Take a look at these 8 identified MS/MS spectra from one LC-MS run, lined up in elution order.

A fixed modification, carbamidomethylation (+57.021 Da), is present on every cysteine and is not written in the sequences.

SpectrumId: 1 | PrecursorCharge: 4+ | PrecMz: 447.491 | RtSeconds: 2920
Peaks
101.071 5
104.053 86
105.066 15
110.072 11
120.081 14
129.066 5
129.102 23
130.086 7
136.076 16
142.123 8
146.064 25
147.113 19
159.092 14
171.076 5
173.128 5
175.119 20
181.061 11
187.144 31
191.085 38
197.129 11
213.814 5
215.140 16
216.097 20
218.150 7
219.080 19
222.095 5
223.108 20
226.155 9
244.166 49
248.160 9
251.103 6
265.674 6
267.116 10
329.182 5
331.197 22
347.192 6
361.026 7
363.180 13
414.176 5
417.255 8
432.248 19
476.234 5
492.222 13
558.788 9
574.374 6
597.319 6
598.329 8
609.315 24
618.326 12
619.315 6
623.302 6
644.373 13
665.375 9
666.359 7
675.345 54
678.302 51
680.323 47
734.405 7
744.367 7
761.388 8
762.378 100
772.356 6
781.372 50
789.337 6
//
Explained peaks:
ion	m/z
y1 +R	175.119
y3 +KN	417.255
y4^2 +L	265.674
y9^2	558.788
y10^2 +T	609.315
a1	101.071
Possible sequences: {"QLNTLTAERDDLKNR": "90%"}

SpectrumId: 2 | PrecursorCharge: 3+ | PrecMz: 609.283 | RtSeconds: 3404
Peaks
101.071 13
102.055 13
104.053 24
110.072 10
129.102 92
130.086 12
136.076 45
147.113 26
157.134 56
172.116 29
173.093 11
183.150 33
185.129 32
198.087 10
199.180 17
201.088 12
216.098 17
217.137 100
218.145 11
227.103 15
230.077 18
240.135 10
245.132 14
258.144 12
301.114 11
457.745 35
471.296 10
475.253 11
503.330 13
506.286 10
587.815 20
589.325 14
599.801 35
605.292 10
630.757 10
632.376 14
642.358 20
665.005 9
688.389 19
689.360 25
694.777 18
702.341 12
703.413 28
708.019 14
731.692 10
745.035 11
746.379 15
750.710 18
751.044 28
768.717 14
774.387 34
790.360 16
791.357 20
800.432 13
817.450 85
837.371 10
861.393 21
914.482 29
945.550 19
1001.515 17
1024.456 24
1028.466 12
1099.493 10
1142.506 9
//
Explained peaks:
ion	m/z
y1 +K	147.113
y4 +EAQ	475.253
y7 +AED	790.360
y8 +A	861.393
y9 +Y	1024.456
y14^2	791.357
b2 +MI	245.132
y1-H2O	129.102
y1-NH3	130.086
y2-NH3	258.144
a2	217.137
int NDA	301.114
imm. Q	101.071
imm. E	102.055
imm. M	104.053
imm. Y	136.076
Possible sequences: {"MINDAEKYAAEDEAQK": "90%"}

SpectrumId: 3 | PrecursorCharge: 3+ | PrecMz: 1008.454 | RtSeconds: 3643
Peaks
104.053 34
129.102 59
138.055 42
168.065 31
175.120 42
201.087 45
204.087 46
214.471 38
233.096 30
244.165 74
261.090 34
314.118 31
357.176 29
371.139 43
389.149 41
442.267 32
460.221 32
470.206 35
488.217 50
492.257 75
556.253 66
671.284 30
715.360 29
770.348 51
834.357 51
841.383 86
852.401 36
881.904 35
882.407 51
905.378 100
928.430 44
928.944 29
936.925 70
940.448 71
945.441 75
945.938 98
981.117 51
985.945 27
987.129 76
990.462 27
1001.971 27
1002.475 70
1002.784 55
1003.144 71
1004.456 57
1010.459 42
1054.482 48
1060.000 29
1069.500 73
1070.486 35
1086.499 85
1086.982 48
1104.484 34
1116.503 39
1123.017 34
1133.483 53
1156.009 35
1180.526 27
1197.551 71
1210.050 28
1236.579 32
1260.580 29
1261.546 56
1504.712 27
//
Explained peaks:
ion	m/z
y1 +R	175.120
y4 +YAM[Oxidation]	556.253
y5 +D	671.284
y6 +Y	834.357
y7 +A	905.378
y8 +V	1004.456
y9 +E	1133.483
y10 +Q	1261.546
y15^2	882.407
y19^2	1086.499
b2 +EA	201.087
b4 +MG	389.149
b5 +V	488.217
b8 +VQH	852.401
b10 +HD	1104.484
b12 +GV	1260.580
b17^2	881.904
b18^2 +Q	945.938
b19^2 +E	1010.459
b20^2 +V	1060.000
y4-CH4SO	492.257
y6-CH4SO	770.348
y7-CH4SO	841.383
y8-CH4SO	940.448
y9-CH4SO	1069.500
y10-CH4SO	1197.551
y19-CH4SO^2	1054.482
y21-H2O^2	1210.050
b3-H2O	314.118
b4-H2O	371.139
b5-H2O	470.206
b18-H2O^2	936.925
b21-NH3^2	1086.982
a5	460.221
precursor-CH4SO^3	987.129
precursor-H2O^3	1002.475
precursor-NH3^3	1002.784
int QEV	357.176
imm. M	104.053
Possible sequences: {"EAMGVVQHHDGVSGTEKQEVAYDYAM[Oxidation]R": "99%"}

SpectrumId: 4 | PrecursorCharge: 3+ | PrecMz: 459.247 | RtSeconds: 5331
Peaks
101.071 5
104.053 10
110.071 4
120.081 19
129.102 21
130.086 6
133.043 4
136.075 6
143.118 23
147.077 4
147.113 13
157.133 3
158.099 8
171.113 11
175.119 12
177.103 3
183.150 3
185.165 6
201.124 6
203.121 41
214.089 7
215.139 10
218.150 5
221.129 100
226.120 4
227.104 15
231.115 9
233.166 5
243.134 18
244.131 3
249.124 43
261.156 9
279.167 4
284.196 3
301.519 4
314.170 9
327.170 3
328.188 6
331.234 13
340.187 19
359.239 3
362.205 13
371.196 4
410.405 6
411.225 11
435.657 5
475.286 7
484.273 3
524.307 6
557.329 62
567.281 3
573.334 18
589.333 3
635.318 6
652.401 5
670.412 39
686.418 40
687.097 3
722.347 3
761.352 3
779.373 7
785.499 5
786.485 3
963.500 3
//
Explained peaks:
ion	m/z
y1 +K	147.113
y2 +N	261.156
y3 +T	362.205
y4 +L	475.286
y5 +C	635.318
y6 +S	722.347
y7 +G	779.373
y9 +AL	963.500
b2 +AV	171.113
b3 +I	284.196
b5 +EA	484.273
y1-H2O	129.102
y1-NH3	130.086
y2-NH3	244.131
y7-H2O	761.352
a2	143.118
imm. C(cam)	133.043
Possible sequences: {"AVIEALGSCLTNK": "90%"}

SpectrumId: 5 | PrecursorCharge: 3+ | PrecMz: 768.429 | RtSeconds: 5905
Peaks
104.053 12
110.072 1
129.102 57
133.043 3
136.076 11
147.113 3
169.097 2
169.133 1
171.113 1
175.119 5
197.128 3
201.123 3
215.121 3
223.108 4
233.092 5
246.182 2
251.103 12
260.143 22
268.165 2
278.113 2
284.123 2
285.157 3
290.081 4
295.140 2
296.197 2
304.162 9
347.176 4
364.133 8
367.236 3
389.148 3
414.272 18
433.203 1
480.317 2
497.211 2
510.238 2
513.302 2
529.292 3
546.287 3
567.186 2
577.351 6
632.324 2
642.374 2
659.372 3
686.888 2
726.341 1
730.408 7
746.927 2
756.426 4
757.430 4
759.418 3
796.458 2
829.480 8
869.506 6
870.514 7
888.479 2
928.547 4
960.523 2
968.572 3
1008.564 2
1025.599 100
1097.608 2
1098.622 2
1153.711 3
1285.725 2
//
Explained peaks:
ion	m/z
y1 +K	147.113
y6	632.324
y9 +GAK	888.479
y14^2	746.927
y15^2 +V	796.458
y18^2 +DNV	960.523
b2 +LG	171.113
b3 +N	285.157
y1-H2O	129.102
imm. H	110.072
Possible sequences: {"LGNVDNVVLLLQHGAKPDATTK": "90%"}
Likely co-fragmented peptide: GGYCEVINLDPAVK, charge 2, m/z 767.88; its peaks: y2 246.182, b3 278.113, y4 414.272, b5 567.186, y7 756.426, y8 869.506, y9 968.572

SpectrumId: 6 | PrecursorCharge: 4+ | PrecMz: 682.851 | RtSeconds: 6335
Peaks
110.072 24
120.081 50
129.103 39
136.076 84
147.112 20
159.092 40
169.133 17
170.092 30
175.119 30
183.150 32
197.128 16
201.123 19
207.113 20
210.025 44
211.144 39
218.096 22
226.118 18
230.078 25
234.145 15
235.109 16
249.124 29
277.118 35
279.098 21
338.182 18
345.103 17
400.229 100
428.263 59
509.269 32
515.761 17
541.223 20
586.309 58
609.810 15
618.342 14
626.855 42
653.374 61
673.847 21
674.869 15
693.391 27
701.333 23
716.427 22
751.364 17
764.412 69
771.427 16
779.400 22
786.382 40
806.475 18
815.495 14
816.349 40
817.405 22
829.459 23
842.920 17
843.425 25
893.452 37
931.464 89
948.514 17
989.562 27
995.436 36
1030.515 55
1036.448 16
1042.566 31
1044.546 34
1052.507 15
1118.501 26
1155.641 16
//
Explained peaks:
ion	m/z
y1 +R	175.119
y6	764.412
y7 +E	893.452
y8 +H	1030.515
y8^2	515.761
y14^2	786.382
y15^2 +I	842.920
b4	428.263
b6 +PQ	653.374
b8 +YD	931.464
b9 +L	1044.546
imm. H	110.072
imm. F	120.081
imm. Y	136.076
y15^2 13C	843.425
Possible sequences: {"RGITPQYDLIANEGAVHEPTFIMR": "90%"}
Likely co-fragmented peptide: NDDPVLGDANGYDDWPAGR, charge 3, m/z 682.96; its peaks: b2 230.078, b3 345.103, y4 400.229, b5 541.223, y5 586.309, y6 701.333, y9 1036.448

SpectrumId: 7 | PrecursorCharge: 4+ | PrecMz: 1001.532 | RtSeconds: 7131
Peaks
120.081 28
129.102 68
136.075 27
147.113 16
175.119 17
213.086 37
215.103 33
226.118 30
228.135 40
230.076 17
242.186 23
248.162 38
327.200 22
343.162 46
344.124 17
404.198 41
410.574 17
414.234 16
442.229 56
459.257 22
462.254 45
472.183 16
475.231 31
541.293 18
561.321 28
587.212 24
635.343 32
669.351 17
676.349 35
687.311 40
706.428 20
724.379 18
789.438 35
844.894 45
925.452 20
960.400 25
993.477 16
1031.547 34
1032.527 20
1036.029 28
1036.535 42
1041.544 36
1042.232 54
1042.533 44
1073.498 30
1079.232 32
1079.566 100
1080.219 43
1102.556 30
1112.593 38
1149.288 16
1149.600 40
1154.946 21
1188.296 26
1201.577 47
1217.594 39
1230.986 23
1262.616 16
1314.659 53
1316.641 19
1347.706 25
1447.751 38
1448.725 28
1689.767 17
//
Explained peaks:
ion	m/z
y1 +K	147.113
y3 +PC	404.198
y4 +A	475.231
y6 +PD	687.311
y12	1262.616
y19^2	1036.029
y25^2	1347.706
y29^3	1041.544
y30^3 +L	1079.232
y32^3 +QV	1154.946
b2 +VD	215.103
b5 +VGA	442.229
b6 +V	541.293
b7 +Q	669.351
y1-H2O	129.102
a5	414.234
int VGA	228.135
int VQV	327.200
int DVGA	343.162
y19^2 13C	1036.535
y30^3 13C	1079.566
Possible sequences: {"VDVGAVQVLGLEEPIKVGEPRPITIMTSTTGKPDAPCK": "90%"}

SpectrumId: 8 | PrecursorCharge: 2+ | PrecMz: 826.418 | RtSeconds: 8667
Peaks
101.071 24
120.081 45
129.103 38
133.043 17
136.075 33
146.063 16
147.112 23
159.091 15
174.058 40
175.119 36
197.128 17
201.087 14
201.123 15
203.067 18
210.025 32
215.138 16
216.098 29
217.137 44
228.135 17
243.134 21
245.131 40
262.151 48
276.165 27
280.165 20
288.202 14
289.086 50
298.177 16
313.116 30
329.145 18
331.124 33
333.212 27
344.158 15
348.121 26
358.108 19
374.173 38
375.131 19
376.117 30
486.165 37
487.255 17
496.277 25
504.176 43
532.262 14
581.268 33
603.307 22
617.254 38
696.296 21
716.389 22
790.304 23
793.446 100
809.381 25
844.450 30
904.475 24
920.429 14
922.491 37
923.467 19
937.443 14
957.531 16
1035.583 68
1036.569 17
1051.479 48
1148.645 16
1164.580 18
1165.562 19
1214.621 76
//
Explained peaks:
ion	m/z
y1 +K	147.112
y3 +SV	333.212
y4 +Y	496.277
y7 +PSL	793.446
y8 +E	922.491
y9 +L	1035.583
y10 +I	1148.645
b1 +[Acetyl]-M	174.058
b2 +D	289.086
b3 +S	376.117
b4 +Q	504.176
b5 +I	617.254
y1-H2O	129.103
y8-H2O	904.475
b3-H2O	358.108
b4-H2O	486.165
a1	146.063
a3	348.121
int PSL-H2O	280.165
int PSL	298.177
int DSQ-H2O	313.116
int DSQ	331.124
imm. Q	101.071
imm. Y	136.075
Possible sequences: {"[Acetyl]-MDSQILEPSLYSVK": "99%"}

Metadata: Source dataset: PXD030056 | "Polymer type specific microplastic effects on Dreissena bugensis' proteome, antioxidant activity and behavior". The sample was prepared from Dreissena rostriformis bugensis. Protein cleavage by trypsin. Data were collected on Q Exactive HF-X.